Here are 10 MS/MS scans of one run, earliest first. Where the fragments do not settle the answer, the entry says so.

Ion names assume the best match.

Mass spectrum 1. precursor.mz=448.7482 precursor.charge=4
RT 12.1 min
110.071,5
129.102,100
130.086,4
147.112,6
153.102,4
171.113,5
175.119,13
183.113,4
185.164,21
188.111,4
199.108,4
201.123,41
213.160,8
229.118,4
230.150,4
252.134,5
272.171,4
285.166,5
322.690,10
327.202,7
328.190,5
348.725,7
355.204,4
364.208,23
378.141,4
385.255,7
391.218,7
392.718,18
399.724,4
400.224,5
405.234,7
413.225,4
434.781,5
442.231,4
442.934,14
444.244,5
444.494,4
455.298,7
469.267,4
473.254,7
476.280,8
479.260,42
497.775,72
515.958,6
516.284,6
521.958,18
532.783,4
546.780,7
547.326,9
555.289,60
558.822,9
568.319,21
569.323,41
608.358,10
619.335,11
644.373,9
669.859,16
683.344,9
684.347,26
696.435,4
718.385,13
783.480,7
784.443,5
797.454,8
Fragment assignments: y1 = 175.119 | a2 = 201.123 | b2 = 229.118 | int(KPT) = 327.202 | b7++ = 399.724 | y6++ = 405.234 | y10+++ = 413.225 | int(PTKN[+0.9840]) = 442.231 | parent-H2O++++ = 444.244 | parent-NH3++++ = 444.494 | int(KPTK) = 455.298 | y7++ = 469.267 | y12+++ = 479.260 | y8++ = 497.775 | y13+++ = 521.958 | y9-NH3++ = 546.780 | y9++ = 555.289 | y10++ = 619.335 | y11++ = 669.859 | y12++ = 718.385
Sequence: DLKPTKN[+0.9840]GQTYTIRR
P(correct): 99%
Competing matches: n/a
Modified residues: deamidation on N7 | Molecular formula: C77H130N24O25 | Monoisotopic mass: 1790.9639 Da | Residues the ladder does not order: D1-L2, T10-R14

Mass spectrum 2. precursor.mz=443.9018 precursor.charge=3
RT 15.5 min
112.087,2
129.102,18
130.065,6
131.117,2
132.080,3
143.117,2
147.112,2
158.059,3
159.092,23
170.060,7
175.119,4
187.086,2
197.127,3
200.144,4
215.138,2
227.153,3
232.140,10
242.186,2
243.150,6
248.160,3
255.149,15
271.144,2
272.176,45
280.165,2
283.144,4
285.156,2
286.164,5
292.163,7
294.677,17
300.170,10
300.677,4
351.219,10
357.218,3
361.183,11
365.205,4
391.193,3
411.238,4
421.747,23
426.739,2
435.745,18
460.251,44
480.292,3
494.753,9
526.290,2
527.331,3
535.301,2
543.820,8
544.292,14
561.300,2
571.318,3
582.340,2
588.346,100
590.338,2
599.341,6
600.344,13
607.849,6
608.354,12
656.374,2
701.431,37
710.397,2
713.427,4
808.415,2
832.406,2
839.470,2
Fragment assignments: immonium R-NH3 = 112.087 | y1 = 175.119 | a2 = 215.138 | y3 = 391.193 | b4-H2O = 480.292 | y8++ = 494.753 | y9++ = 544.292 | y5 = 561.300 | b7-H2O = 808.415 | y7 = 832.406
Sequence: EIVRPC[+71.0371]GLSER
P(correct): 40%
Competing matches: none of these (confidence 60%)

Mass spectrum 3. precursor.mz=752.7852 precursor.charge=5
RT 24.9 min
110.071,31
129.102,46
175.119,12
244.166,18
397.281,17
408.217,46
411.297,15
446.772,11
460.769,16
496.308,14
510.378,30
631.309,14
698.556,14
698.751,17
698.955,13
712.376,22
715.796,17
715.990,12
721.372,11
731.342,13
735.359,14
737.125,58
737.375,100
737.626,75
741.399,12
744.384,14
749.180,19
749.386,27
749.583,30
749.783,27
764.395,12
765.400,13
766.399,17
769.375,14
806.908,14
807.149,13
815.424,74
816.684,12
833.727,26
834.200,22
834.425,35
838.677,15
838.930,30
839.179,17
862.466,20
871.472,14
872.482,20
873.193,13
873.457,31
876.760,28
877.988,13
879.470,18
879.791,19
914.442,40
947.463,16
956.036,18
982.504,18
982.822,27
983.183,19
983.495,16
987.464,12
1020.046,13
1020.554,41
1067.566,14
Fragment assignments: immonium H = 110.071 | y1 = 175.119 | a3 = 244.166 | y7++ = 408.217 | b9++ = 460.769 | y31^5 = 698.556 | y31^5 isotope = 698.751 | y31^5 2nd isotope = 698.955 | y19+++ = 731.342 | b20+++ = 741.399 | parent-H2O^5 = 749.180 | parent-NH3^5 = 749.386 | parent-NH3^5 isotope = 749.583 | parent-NH3^5 2nd isotope = 749.783 | y7 = 815.424 | y22+++ = 833.727 | y23+++ = 876.760 | b24+++ = 879.470 | y24+++ = 914.442 | y25+++ = 947.463 | b27+++ = 982.504 | y9 = 987.464
Sequence: SALHKVGQVVLEGHISHC[+71.0371]VRDGLEHGDPEETIAR
P(correct): 30%
Competing matches: none of these (confidence 70%)

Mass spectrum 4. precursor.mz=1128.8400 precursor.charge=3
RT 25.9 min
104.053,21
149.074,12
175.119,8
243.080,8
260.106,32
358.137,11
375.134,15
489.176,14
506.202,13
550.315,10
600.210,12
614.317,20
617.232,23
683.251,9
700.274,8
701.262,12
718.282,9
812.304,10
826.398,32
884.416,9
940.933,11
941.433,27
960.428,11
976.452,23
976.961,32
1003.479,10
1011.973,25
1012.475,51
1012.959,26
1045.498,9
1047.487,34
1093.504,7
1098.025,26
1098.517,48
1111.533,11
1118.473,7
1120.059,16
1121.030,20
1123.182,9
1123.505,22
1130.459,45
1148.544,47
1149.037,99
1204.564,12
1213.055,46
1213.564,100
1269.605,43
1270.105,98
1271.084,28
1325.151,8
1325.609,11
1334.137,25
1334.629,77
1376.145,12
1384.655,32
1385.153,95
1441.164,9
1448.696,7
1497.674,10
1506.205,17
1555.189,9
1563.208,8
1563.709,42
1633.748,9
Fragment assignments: immonium M = 104.053 | y1 = 175.119 | b2-NH3 = 243.080 | b2 = 260.106 | int(QDN) = 358.137 | b3 = 375.134 | b4 = 489.176 | y10++ = 550.315 | b5-NH3 = 600.210 | b5 = 617.232 | b6-H2O = 700.274 | b6-NH3 = 701.262 | b6 = 718.282 | y15++ = 826.398 | y17++ = 940.933 | y18++ = 976.452 | y18++ isotope = 976.961 | y19++ = 1011.973 | y19++ isotope = 1012.475 | y20++ = 1047.487 | y21++ = 1098.025 | y21++ isotope = 1098.517 | parent-NH3+++ = 1123.182 | y22++ = 1148.544 | y22++ isotope = 1149.037 | y23-NH3++ = 1204.564 | y23++ = 1213.055 | y23++ isotope = 1213.564 | y24++ = 1269.605 | y24++ isotope = 1270.105 | y25-NH3++ = 1325.609 | y25++ = 1334.137 | y25++ isotope = 1334.629 | y26-NH3++ = 1376.145 | y26++ = 1384.655 | y26++ isotope = 1385.153 | y27++ = 1448.696 | b29++ = 1555.189 | y29++ = 1563.208
Sequence: MQDNQTELETTAAANDTSC[+71.0371]SCPSARELAVTR
P(correct): 65%
Competing matches: none of these (confidence 35%)

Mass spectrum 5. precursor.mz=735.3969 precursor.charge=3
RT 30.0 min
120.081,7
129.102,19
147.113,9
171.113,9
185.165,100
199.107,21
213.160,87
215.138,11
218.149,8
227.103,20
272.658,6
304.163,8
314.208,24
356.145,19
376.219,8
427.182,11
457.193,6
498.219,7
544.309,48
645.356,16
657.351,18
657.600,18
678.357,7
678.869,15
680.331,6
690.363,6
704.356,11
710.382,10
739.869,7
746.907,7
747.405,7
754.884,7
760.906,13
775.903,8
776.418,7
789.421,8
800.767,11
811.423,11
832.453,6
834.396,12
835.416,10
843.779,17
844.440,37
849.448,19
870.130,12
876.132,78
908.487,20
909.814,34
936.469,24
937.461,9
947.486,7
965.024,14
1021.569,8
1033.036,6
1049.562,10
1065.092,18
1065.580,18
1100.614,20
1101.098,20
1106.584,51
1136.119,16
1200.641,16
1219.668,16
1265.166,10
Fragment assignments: none
Sequence: unidentified

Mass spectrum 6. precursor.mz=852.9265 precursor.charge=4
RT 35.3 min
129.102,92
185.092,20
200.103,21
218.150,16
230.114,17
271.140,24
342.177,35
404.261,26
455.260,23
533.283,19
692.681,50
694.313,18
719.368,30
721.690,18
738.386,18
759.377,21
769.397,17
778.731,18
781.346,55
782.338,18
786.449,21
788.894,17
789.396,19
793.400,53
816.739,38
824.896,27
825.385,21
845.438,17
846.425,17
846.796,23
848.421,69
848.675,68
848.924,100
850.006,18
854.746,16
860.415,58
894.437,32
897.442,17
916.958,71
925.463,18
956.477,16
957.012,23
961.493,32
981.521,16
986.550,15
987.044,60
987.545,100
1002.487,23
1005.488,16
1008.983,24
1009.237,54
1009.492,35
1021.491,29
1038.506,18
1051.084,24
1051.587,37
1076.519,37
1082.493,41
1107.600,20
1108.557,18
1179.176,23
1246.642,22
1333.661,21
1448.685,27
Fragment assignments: y6 = 694.313 | y7 = 781.346 | parent-H2O++++ = 848.421 | parent-NH3++++ = 848.675 | parent-NH3++++ isotope = 848.924 | y8 = 894.437 | y17++ = 897.442 | y10 = 1082.493
Sequence: LWGEKPAIENPKDHVELAAN[+0.9840]LGMISFEDGAR
P(correct): 25%
Competing matches: LWGEKPAIEN[+0.9840]PKDHVELAANLGMISFEDGAR (confidence 20%); none of these (confidence 55%)

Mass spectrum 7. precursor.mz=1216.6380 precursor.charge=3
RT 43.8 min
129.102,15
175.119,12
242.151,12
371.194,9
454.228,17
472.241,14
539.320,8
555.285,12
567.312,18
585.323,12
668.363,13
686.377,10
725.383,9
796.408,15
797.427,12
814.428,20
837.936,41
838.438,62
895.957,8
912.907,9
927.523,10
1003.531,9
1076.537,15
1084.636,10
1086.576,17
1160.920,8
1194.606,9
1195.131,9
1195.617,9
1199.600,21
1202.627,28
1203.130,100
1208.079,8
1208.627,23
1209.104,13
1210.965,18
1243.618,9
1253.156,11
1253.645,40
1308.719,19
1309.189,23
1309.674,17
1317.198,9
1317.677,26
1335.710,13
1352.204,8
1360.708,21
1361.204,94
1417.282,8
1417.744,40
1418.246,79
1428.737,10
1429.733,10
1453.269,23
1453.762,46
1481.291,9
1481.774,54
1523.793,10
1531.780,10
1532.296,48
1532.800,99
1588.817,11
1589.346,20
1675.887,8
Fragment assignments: y1 = 175.119 | b3 = 242.151 | b4 = 371.194 | b5-H2O = 454.228 | b5 = 472.241 | b6-H2O = 567.312 | b6 = 585.323 | b7-H2O = 668.363 | b7 = 686.377 | b8-H2O = 725.383 | b9-H2O = 796.408 | b9 = 814.428 | y16++ = 838.438 | y17++ = 895.957 | b10 = 927.523 | y20++ = 1076.537 | y23-NH3++ = 1194.606 | y23++ = 1203.130 | parent-NH3+++ = 1210.965 | y24++ = 1253.645 | y25-NH3++ = 1309.189 | y25++ = 1317.677 | y26-H2O++ = 1352.204 | y26++ = 1361.204 | y27++ = 1417.744 | y27++ isotope = 1418.246 | y28++ = 1453.269 | y28++ isotope = 1453.762 | y29++ = 1481.774 | y30-NH3++ = 1523.793 | y30++ = 1532.296 | y30++ isotope = 1532.800 | y31++ = 1588.817 | y16 = 1675.887
Sequence: AGIETLTGALSQTPGVFTLDGGGTWQRGSVSN[+0.9840]TVIR
P(correct): 40%
Competing matches: AGIETLTGALSQTPGVFTLDGGGTWQ[+0.9840]RGSVSNTVIR (confidence 35%); none of these (confidence 25%)

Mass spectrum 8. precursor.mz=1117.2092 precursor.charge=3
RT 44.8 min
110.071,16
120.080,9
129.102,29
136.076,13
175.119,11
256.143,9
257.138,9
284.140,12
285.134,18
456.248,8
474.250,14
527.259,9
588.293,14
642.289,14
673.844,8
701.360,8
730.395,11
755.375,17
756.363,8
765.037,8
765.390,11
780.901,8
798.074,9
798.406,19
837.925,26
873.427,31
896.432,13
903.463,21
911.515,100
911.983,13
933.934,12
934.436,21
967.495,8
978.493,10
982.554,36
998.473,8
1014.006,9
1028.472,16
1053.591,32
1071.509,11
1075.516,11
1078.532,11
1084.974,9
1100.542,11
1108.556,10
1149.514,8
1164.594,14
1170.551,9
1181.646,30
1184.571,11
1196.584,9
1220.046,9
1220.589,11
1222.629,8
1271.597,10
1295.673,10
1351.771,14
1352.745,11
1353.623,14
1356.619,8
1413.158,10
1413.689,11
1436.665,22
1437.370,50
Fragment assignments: immonium H = 110.071 | immonium F = 120.080 | immonium Y = 136.076 | y1 = 175.119 | a2 = 257.138 | b2 = 285.134 | y4 = 474.250 | b4 = 527.259 | y5 = 588.293 | b5 = 642.289 | b6 = 755.375 | y8 = 911.515 | b16++ = 933.934 | b16++ isotope = 934.436 | y9 = 982.554 | y10 = 1053.591 | y11 = 1181.646
Sequence: HFLEDIKDGVYDGYVDMGIQAAPILNPAMR with an M+1 precursor
P(correct): 45%
Competing matches: none of these (confidence 55%)

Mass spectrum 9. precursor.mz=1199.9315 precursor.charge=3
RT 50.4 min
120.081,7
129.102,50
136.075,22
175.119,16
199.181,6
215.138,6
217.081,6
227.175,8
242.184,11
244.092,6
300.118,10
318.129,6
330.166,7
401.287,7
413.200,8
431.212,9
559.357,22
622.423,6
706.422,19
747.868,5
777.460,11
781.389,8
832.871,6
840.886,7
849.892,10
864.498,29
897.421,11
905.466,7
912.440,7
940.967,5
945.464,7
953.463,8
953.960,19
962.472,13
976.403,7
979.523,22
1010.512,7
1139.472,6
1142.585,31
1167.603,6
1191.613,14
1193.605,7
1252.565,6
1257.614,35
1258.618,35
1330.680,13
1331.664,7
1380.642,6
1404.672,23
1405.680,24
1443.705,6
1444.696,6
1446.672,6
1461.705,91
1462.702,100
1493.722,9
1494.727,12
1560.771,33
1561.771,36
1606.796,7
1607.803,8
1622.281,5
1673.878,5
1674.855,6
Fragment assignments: immonium F = 120.081 | immonium Y = 136.075 | y1 = 175.119 | a2 = 199.181 | int(LT) = 215.138 | int(TD) = 217.081 | b2 = 227.175 | int(IK) = 242.184 | int(TDT-H2O) = 300.118 | int(TDT) = 318.129 | int(LTD) = 330.166 | y3 = 401.287 | int(LTDT) = 431.212 | y5 = 559.357 | b6 = 622.423 | y6 = 706.422 | y7 = 777.460 | y8 = 864.498 | y17++ = 945.464 | b17-H2O++ = 953.463 | b17-NH3++ = 953.960 | b17++ = 962.472 | y9 = 979.523 | b18-NH3++ = 1010.512 | y10 = 1142.585 | b11 = 1167.603 | parent-H2O+++ = 1193.605 | y11 = 1257.614 | y11 isotope = 1258.618 | b12 = 1330.680 | y12 = 1404.672 | y12 isotope = 1405.680 | y13-H2O = 1443.705 | y13-NH3 = 1444.696 | y13 = 1461.705 | y13 isotope = 1462.702 | b13 = 1493.722 | b13 isotope = 1494.727 | y14 = 1560.771 | y14 isotope = 1561.771 | b14 = 1606.796 | b14 isotope = 1607.803 | y15 = 1673.878
Sequence: IIKPAVDNSDNYYLTDTLVGFDYDSAFGTLIR with an M+1 precursor
P(correct): 80%
Competing matches: none of these (confidence 20%)

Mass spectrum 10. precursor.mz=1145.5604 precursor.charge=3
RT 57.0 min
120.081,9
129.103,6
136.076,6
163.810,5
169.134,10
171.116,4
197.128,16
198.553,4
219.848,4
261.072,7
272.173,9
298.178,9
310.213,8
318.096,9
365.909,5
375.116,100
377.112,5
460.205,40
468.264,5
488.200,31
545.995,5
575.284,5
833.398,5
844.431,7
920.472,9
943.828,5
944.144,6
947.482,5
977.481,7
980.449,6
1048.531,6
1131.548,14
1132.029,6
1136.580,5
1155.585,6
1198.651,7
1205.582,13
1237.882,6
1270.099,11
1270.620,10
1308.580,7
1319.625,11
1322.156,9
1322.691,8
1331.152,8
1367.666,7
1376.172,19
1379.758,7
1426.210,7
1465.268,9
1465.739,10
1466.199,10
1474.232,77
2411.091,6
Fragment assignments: immonium F = 120.081 | int(PV-CO) = 169.134 | int(PV) = 197.128 | b2 = 261.072 | y2 = 272.173 | int(IPV) = 310.213 | b3 = 318.096 | b4 = 375.116 | a5 = 460.205 | b5 = 488.200 | y7 = 833.398 | y8 = 980.449 | y21++ = 1205.582 | y22++ = 1270.099 | y11 = 1308.580 | y23++ = 1319.625 | y24-NH3++ = 1367.666 | y24++ = 1376.172 | y26-NH3++ = 1465.739 | b27++ = 1466.199 | y26++ = 1474.232
Sequence: [+26.0157]-MCGGIPVIVETTAENGWKLTAEQFEEAMTPR
P(correct): 40%
Competing matches: none of these (confidence 60%)

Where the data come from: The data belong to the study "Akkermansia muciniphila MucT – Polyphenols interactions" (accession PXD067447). Sample species: Akkermansia muciniphila ATCC BAA-835. Sample details: strain: MucT (ATCC BAA-835); material: cells; medium: basal medium; treatment: vehicle control; time: 21 h. Enzyme: trypsin. Tandem mass spectra were obtained on Orbitrap Exploris 480 by means of HCD fragmentation.